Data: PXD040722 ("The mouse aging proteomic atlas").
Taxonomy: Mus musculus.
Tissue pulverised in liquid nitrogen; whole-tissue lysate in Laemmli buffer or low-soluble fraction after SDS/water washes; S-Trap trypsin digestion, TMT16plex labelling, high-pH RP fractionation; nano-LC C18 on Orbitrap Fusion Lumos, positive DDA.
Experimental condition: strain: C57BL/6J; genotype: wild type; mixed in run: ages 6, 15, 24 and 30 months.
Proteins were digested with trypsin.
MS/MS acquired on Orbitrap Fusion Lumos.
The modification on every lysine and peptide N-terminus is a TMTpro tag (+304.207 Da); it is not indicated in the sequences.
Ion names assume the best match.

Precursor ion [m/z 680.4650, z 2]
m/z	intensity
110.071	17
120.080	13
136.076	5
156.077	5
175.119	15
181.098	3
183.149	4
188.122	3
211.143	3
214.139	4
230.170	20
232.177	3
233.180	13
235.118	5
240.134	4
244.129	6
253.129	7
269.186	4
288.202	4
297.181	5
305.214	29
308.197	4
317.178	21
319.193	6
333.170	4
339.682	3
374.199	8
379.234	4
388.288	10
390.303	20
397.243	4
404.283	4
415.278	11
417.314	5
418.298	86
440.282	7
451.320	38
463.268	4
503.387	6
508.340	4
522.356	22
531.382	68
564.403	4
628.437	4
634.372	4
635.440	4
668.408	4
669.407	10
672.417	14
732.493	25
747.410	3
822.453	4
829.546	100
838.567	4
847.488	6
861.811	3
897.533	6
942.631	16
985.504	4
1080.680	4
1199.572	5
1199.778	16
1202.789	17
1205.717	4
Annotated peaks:
  829.546 y5
  418.298 b1
  531.382 b2
  451.320 y1
  305.214 whole tag
  732.493 y4
  522.356 y2
  390.303 a1
  942.631 y6
  415.278 y5²⁺
  503.387 a2
  183.149 internal IP-CO
  379.234 internal PPLA
  635.440 y3
  838.567 b5
  628.437 b3
  308.197 internal IPP
  211.143 internal IP
Interpretation: LIPPLAK (prob. 75%)
Measured neutral mass: 1358.915 Da